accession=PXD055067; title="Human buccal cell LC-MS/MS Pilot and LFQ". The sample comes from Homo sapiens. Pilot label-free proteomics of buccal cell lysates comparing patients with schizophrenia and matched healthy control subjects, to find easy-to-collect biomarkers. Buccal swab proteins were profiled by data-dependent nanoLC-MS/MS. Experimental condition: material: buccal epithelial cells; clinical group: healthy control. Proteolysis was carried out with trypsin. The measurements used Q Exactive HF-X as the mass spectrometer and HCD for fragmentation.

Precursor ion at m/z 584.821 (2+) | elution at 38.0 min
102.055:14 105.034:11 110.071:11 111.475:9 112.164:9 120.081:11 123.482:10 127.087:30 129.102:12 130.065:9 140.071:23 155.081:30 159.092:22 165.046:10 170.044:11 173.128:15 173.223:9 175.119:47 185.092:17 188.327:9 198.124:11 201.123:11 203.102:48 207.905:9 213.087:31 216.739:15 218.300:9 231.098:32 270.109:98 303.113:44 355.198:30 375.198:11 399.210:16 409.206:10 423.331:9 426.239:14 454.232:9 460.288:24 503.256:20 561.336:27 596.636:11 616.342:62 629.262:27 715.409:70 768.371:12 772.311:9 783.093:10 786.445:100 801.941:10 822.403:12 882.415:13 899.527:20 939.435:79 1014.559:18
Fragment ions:
175.119 y1
375.198 y3
503.256 y4
616.342 y5
715.409 y6
786.445 y7
899.527 y8
1014.559 y9
155.081 b2
270.109 b3
454.232 b5
127.087 a2
185.092 int(PD-CO)
213.087 int(PD)
102.055 imm. E
Proposed peptide: GPDLAVLQAER [near certain, 99%]
Mods: none; Chemical formula: C50H85N15O17; Calculated mass: 1167.6248 Da; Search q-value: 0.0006; Species: Homo sapiens